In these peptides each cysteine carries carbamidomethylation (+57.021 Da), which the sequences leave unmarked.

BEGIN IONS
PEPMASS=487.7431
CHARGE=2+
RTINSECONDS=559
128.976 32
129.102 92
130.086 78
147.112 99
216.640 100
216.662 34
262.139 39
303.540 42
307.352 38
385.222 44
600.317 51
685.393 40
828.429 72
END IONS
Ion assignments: y1 (147.112) | y1-H2O (129.102) | y1-NH3 (130.086) | y2 (262.139)
What it could be:
  KDGSPLDDK [probable, 90%]
Modifications: none | Elemental formula: C40H67N11O17 | Monoisotopic mass: 973.4716 Da | Intensity explained: 41% | Bonds covered: 2 of 8 | Precursor neutral mass: 973.472 Da

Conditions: Cleavage enzyme: trypsin. Fragmentation: HCD; instrument: Q Exactive HF.